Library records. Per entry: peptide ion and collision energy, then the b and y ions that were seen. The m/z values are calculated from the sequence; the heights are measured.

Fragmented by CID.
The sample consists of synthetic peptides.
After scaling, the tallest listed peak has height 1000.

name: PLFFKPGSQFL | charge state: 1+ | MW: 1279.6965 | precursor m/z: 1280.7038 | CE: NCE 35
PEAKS
- MZ:358.21; intensity:19; assignment:b3
- MZ:494.26; intensity:5; assignment:y4
- MZ:505.28; intensity:160; assignment:b4
- MZ:633.38; intensity:248; assignment:b5
- MZ:648.34; intensity:1000; assignment:y6
- MZ:730.43; intensity:12; assignment:b6
- MZ:776.43; intensity:301; assignment:y7
- MZ:787.45; intensity:22; assignment:b7
- MZ:874.48; intensity:54; assignment:b8
- MZ:923.50; intensity:128; assignment:y8
- MZ:1002.54; intensity:182; assignment:b9
- MZ:1070.57; intensity:103; assignment:y9
- MZ:1149.61; intensity:97; assignment:b10
- MZ:1183.65; intensity:13; assignment:y10
END

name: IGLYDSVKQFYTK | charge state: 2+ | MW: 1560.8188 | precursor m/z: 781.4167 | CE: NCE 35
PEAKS
- MZ:248.16; intensity:160; assignment:y2
- MZ:284.20; intensity:123; assignment:b3
- MZ:411.22; intensity:257; assignment:y3
- MZ:447.26; intensity:109; assignment:b4
- MZ:457.26; intensity:18; assignment:y7^2+
- MZ:500.78; intensity:74; assignment:y8^2+
- MZ:502.77; intensity:20; assignment:b9^2+
- MZ:558.29; intensity:533; assignment:y9^2+
- MZ:558.29; intensity:533; assignment:y4
- MZ:562.29; intensity:228; assignment:b5
- MZ:639.82; intensity:887; assignment:y10^2+
- MZ:649.32; intensity:29; assignment:b6
- MZ:686.35; intensity:545; assignment:y5
- MZ:696.36; intensity:727; assignment:y11^2+
- MZ:708.36; intensity:46; assignment:b12^2+
- MZ:724.87; intensity:1000; assignment:y12^2+
- MZ:748.39; intensity:197; assignment:b7
- MZ:814.45; intensity:786; assignment:y6
- MZ:876.48; intensity:86; assignment:b8
- MZ:913.51; intensity:226; assignment:y7
- MZ:1000.55; intensity:836; assignment:y8
- MZ:1004.54; intensity:224; assignment:b9
- MZ:1115.57; intensity:884; assignment:y9
- MZ:1151.61; intensity:281; assignment:b10
- MZ:1278.64; intensity:292; assignment:y10
- MZ:1314.67; intensity:317; assignment:b11
- MZ:1391.72; intensity:17; assignment:y11
- MZ:1415.72; intensity:192; assignment:b12
- MZ:1448.74; intensity:13; assignment:y12
END

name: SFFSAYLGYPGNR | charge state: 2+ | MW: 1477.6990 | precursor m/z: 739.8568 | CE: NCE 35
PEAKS
- MZ:235.11; intensity:7; assignment:b2
- MZ:289.16; intensity:5; assignment:y2
- MZ:332.16; intensity:6; assignment:y6^2+
- MZ:346.18; intensity:12; assignment:y3
- MZ:382.18; intensity:15; assignment:b3
- MZ:388.71; intensity:3; assignment:y7^2+
- MZ:443.24; intensity:1000; assignment:y4
- MZ:469.21; intensity:19; assignment:b4
- MZ:470.24; intensity:8; assignment:y8^2+
- MZ:540.25; intensity:53; assignment:b5
- MZ:549.27; intensity:10; assignment:y10^2+
- MZ:606.30; intensity:348; assignment:y5
- MZ:622.81; intensity:85; assignment:y11^2+
- MZ:663.32; intensity:684; assignment:y6
- MZ:696.34; intensity:24; assignment:y12^2+
- MZ:703.31; intensity:157; assignment:b6
- MZ:776.40; intensity:199; assignment:y7
- MZ:816.39; intensity:295; assignment:b7
- MZ:873.41; intensity:209; assignment:b8
- MZ:939.47; intensity:207; assignment:y8
- MZ:1010.51; intensity:41; assignment:y9
- MZ:1036.48; intensity:645; assignment:b9
- MZ:1097.54; intensity:63; assignment:y10
- MZ:1133.53; intensity:14; assignment:b10
- MZ:1190.55; intensity:6; assignment:b11
- MZ:1244.61; intensity:15; assignment:y11
- MZ:1304.59; intensity:13; assignment:b12
END

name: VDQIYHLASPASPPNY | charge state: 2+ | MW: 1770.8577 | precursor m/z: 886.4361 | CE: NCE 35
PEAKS
- MZ:296.12; intensity:11; assignment:y2
- MZ:343.16; intensity:6; assignment:b3
- MZ:393.18; intensity:74; assignment:y3
- MZ:456.25; intensity:5; assignment:b4
- MZ:490.23; intensity:957; assignment:y4
- MZ:514.26; intensity:1; assignment:b9^2+
- MZ:577.26; intensity:137; assignment:y5
- MZ:577.29; intensity:137; assignment:y11^2+
- MZ:598.31; intensity:2; assignment:b11^2+
- MZ:619.31; intensity:9; assignment:b5
- MZ:641.82; intensity:1; assignment:b12^2+
- MZ:648.30; intensity:4; assignment:y6
- MZ:690.35; intensity:4; assignment:b13^2+
- MZ:715.36; intensity:2; assignment:y13^2+
- MZ:738.88; intensity:14; assignment:b14^2+
- MZ:745.35; intensity:761; assignment:y7
- MZ:756.37; intensity:19; assignment:b6
- MZ:779.39; intensity:13; assignment:y14^2+
- MZ:795.90; intensity:68; assignment:b15^2+
- MZ:832.38; intensity:264; assignment:y8
- MZ:869.45; intensity:74; assignment:b7
- MZ:903.42; intensity:12; assignment:y9
- MZ:940.49; intensity:304; assignment:b8
- MZ:1016.50; intensity:13; assignment:y10
- MZ:1027.52; intensity:795; assignment:b9
- MZ:1124.57; intensity:7; assignment:b10
- MZ:1153.56; intensity:22; assignment:y11
- MZ:1195.61; intensity:204; assignment:b11
- MZ:1282.64; intensity:1000; assignment:b12
- MZ:1316.63; intensity:19; assignment:y12
- MZ:1379.70; intensity:17; assignment:b13
- MZ:1429.71; intensity:6; assignment:y13
- MZ:1476.75; intensity:1; assignment:b14
- MZ:1557.77; intensity:1; assignment:y14
- MZ:1590.79; intensity:1; assignment:b15
END

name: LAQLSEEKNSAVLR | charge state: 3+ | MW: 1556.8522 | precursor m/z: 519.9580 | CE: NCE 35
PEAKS
- MZ:175.12; intensity:17; assignment:y1
- MZ:185.13; intensity:86; assignment:b2
- MZ:194.14; intensity:3; assignment:y3^2+
- MZ:273.17; intensity:13; assignment:y5^2+
- MZ:288.20; intensity:48; assignment:y2
- MZ:313.19; intensity:99; assignment:b3
- MZ:330.20; intensity:21; assignment:y6^2+
- MZ:387.27; intensity:180; assignment:y3
- MZ:394.24; intensity:35; assignment:y7^2+
- MZ:426.27; intensity:93; assignment:b4
- MZ:450.25; intensity:138; assignment:b8^2+
- MZ:458.31; intensity:261; assignment:y4
- MZ:458.76; intensity:235; assignment:y8^2+
- MZ:507.27; intensity:110; assignment:b9^2+
- MZ:523.29; intensity:3; assignment:y9^2+
- MZ:545.34; intensity:61; assignment:y5
- MZ:550.78; intensity:140; assignment:b10^2+
- MZ:566.80; intensity:351; assignment:y10^2+
- MZ:586.30; intensity:121; assignment:b11^2+
- MZ:623.34; intensity:453; assignment:y11^2+
- MZ:642.35; intensity:33; assignment:b6
- MZ:659.38; intensity:72; assignment:y6
- MZ:687.37; intensity:1000; assignment:y12^2+
- MZ:692.38; intensity:16; assignment:b13^2+
- MZ:722.89; intensity:171; assignment:y13^2+
- MZ:771.39; intensity:28; assignment:b7
- MZ:787.48; intensity:3; assignment:y7
- MZ:899.48; intensity:28; assignment:b8
- MZ:916.52; intensity:2; assignment:y8
- MZ:1013.53; intensity:8; assignment:b9
- MZ:1132.60; intensity:1; assignment:y10
- MZ:1171.60; intensity:2; assignment:b11
END